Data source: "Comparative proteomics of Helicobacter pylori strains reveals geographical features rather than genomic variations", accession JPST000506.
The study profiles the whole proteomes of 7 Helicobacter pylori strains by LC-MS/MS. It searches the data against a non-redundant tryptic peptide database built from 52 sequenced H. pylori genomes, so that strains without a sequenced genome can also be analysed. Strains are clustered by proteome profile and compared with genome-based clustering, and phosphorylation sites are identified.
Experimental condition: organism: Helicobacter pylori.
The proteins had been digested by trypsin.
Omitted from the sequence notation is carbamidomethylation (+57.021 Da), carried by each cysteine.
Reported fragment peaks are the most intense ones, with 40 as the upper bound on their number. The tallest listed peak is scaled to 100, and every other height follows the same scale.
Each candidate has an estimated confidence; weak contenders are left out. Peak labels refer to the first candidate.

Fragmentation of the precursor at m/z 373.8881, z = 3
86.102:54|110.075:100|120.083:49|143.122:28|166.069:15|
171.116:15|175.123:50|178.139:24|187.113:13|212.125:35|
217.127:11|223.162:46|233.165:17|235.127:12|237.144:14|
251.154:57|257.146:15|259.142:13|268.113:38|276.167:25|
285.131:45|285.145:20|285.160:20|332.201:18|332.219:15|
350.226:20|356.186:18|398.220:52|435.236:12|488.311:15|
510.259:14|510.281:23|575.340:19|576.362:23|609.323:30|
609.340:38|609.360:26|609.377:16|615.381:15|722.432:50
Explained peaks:
y2 +TR	276.167
y3^2 +P	187.113
y4 +H	510.281
y5 +V	609.340
y6 +L	722.432
b3 +LFH	398.220
y2-17	259.142
a2	233.165
internal VHPT	435.236
immonium F	120.083
Possible sequences:
* LFHLVHPTR: firm
Elemental formula: C53H82N16O11
Precursor error: +6.8 ppm
Share of listed intensity explained: 26%
Cleavages seen: 5 of 8
Protein match: Pantothenate synthetase (panC, A0A6F8E888)
Protein positions: 135-143
Stretches of unproven order: L1-H3, T8-R9